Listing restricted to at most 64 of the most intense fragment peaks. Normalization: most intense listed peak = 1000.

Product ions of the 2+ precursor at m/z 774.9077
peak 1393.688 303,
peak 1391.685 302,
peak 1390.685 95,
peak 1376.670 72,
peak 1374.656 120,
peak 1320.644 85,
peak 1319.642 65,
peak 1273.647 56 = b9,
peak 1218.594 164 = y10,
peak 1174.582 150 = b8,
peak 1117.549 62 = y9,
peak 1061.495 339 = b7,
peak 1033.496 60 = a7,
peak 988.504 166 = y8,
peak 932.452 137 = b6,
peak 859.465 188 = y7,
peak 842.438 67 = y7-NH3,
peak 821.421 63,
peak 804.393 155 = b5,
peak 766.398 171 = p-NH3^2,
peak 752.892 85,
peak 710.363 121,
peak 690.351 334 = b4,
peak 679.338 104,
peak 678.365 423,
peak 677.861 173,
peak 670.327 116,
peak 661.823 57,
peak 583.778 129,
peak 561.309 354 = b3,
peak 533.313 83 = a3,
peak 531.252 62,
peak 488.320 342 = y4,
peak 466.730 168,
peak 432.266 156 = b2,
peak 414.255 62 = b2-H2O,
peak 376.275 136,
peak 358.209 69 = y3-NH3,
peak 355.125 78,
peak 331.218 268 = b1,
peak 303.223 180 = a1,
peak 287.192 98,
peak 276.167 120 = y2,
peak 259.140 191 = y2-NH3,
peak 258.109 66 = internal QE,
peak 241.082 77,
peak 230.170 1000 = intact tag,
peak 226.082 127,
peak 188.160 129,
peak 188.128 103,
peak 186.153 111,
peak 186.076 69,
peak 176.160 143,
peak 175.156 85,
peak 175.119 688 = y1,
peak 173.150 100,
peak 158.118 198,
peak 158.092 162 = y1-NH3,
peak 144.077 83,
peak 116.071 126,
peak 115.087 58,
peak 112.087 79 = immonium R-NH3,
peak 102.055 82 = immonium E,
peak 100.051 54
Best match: [TMT6plex]-TTEENQELVTR
Conf.: 99%
Calculated mass: 1547.7994 Da | Explained intensity: 58% | Cleavages seen: 10 of 10 | Protein: Autophagy-related protein 16-1 (Atg16l1, Q8C0J2) | Protein positions: 183-193 | Species: Mus musculus | Neutral mass: 1547.801 Da

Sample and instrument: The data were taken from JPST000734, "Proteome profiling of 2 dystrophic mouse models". Organism(s): Mus musculus. Recorded for this sample: strain: C57BL/6 background; material: tibialis anterior muscle; health: mixed: healthy and Duchenne muscular dystrophy models; time: 16 weeks of age; multiplexed genotypes: wild type, mdx, mdx52 (3 mice each); fraction: IEF fraction 30. Enzyme: trypsin. Fragmentation by HCD; spectra measured on Q Exactive.